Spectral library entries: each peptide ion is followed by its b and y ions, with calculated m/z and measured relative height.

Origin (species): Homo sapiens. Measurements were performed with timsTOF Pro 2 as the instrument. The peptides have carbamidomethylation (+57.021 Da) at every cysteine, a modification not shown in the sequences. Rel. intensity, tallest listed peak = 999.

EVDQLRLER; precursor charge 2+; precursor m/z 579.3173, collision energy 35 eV
229.118 / 711 (b_2)
304.162 / 845 (y_2)
417.246 / 999 (y_3)
472.204 / 557 (b_4)
686.431 / 461 (y_5)
741.389 / 874 (b_6)
854.473 / 307 (b_7)
929.516 / 528 (y_7)
983.516 / 394 (b_8)
1028.585 / 173 (y_8)

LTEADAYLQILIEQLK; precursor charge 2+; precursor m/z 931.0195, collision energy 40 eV
344.182 / 336 (b_3)
415.219 / 551 (b_4)
517.298 / 850 (y_4)
530.246 / 476 (b_5)
601.283 / 458 (b_6)
630.382 / 551 (y_5)
743.466 / 187 (y_6)
764.346 / 364 (b_7)
856.550 / 299 (y_7)
877.430 / 187 (b_8)
984.609 / 999 (y_8)
1005.489 / 233 (b_9)
1097.693 / 448 (y_9)
1118.573 / 654 (b_10)
1260.756 / 84 (y_10)
1331.793 / 345 (y_11)
1446.820 / 336 (y_12)

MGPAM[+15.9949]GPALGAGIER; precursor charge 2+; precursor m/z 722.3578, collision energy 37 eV
286.122 / 666 (b_3)
357.159 / 705 (b_4)
417.246 / 256 (y_3)
474.267 / 635 (y_4)
504.194 / 550 (b_5)
545.304 / 627 (y_5)
602.326 / 689 (y_6)
715.410 / 325 (y_7)
729.306 / 263 (b_8)
842.390 / 217 (b_9)
883.500 / 503 (y_9)
899.411 / 472 (b_10)
940.521 / 999 (y_10)
1087.556 / 294 (y_11)
1158.594 / 271 (y_12)

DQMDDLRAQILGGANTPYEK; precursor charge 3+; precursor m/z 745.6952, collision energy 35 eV
244.093 / 495 (b_2)
276.155 / 349 (y_2)
375.133 / 414 (b_3)
440.214 / 317 (y_8++)
473.208 / 536 (b_8++)
490.160 / 569 (b_4)
525.267 / 999 (y_10++)
536.271 / 487 (y_4)
537.238 / 585 (b_9++)
593.780 / 439 (b_10++)
650.322 / 966 (b_11++)
678.832 / 918 (b_12++)
718.271 / 211 (b_6)
815.949 / 463 (y_15++)
822.399 / 503 (y_7)
873.463 / 755 (y_16++)
874.372 / 471 (b_7)
879.421 / 406 (y_8)
930.976 / 471 (y_17++)
936.442 / 609 (y_9)
945.409 / 625 (b_8)
996.496 / 674 (y_18++)
1049.526 / 309 (y_10)
1060.526 / 430 (y_19++)
1073.468 / 414 (b_9)
1162.610 / 268 (y_11)
1186.552 / 162 (b_10)

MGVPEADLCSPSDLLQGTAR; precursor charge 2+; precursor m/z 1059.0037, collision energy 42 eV
404.225 / 135 (y_4)
645.368 / 999 (y_6)
700.297 / 741 (b_7)
758.452 / 707 (y_7)
973.412 / 595 (b_9)
1057.564 / 606 (y_10)
1060.444 / 112 (b_10)
1144.596 / 157 (y_11)

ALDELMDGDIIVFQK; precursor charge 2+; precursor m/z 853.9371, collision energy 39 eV
300.155 / 827 (b_3)
422.240 / 939 (y_3)
429.198 / 696 (b_4)
521.308 / 827 (y_4)
542.282 / 474 (b_5)
634.392 / 91 (y_5)
673.323 / 696 (b_6)
747.476 / 838 (y_6)
788.349 / 575 (b_7)
845.371 / 656 (b_8)
862.503 / 596 (y_7)
919.525 / 646 (y_8)
960.398 / 373 (b_9)
1034.552 / 999 (y_9)
1073.482 / 636 (b_10)
1165.592 / 928 (y_10)
1186.566 / 797 (b_11)
1278.676 / 404 (y_11)
1285.634 / 656 (b_12)
1522.746 / 303 (y_13)

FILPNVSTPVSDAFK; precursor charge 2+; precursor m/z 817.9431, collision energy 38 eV
261.160 / 764 (b_2)
365.218 / 378 (y_3)
374.244 / 411 (b_3)
471.297 / 638 (b_4)
567.277 / 546 (y_5)
684.408 / 512 (b_6)
763.398 / 756 (y_7)
771.440 / 411 (b_7)
864.446 / 92 (y_8)
872.488 / 403 (b_8)
951.478 / 806 (y_9)
1050.547 / 369 (y_10)
1164.589 / 437 (y_11)
1261.642 / 999 (y_12)

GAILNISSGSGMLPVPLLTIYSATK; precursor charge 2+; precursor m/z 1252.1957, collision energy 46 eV
355.234 / 196 (b_4)
406.230 / 692 (y_4)
469.277 / 452 (b_5)
569.293 / 555 (y_5)
582.361 / 999 (b_6)
669.393 / 222 (b_7)
682.377 / 495 (y_6)
756.425 / 77 (b_8)
783.425 / 418 (y_7)
813.446 / 359 (b_9)
896.509 / 367 (y_8)
900.479 / 478 (b_10)
957.500 / 307 (b_11)
1088.541 / 376 (b_12)
1106.646 / 290 (y_10)
1201.625 / 623 (b_13)
1302.767 / 675 (y_12)
1397.746 / 85 (b_15)
1415.851 / 94 (y_13)
1603.913 / 77 (y_15)

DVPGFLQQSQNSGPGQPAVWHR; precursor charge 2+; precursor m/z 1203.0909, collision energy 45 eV
498.257 / 912 (y_3)
765.415 / 434 (y_6)
1047.548 / 290 (y_9)
1100.537 / 348 (b_10)
1104.570 / 999 (y_10)

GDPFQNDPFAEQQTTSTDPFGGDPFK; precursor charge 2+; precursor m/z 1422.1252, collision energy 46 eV
391.234 / 676 (y_3)
563.282 / 999 (y_5)
774.305 / 338 (b_7)
864.425 / 891 (y_8)
979.452 / 522 (y_9)
1497.686 / 569 (y_14)

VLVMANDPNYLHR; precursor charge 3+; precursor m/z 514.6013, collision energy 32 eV
312.178 / 848 (y_2)
400.214 / 452 (y_6++)
425.262 / 613 (y_3)
588.325 / 519 (y_4)
615.788 / 537 (y_10++)
665.322 / 575 (y_11++)
702.368 / 999 (y_5)
799.421 / 877 (y_6)
914.448 / 236 (y_7)
1028.491 / 330 (y_8)
1099.528 / 471 (y_9)
1230.568 / 575 (y_10)

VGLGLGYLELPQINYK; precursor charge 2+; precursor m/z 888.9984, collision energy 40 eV
310.176 / 244 (y_2)
327.203 / 799 (b_4)
424.219 / 322 (y_3)
537.303 / 821 (y_4)
660.372 / 477 (b_7)
665.362 / 377 (y_5)
762.414 / 999 (y_6)
875.499 / 866 (y_7)
902.498 / 477 (b_9)
1004.541 / 522 (y_8)
1015.582 / 433 (b_10)
1117.625 / 621 (y_9)
1280.688 / 932 (y_10)
1337.710 / 611 (y_11)
1450.794 / 477 (y_12)
1467.821 / 544 (b_14)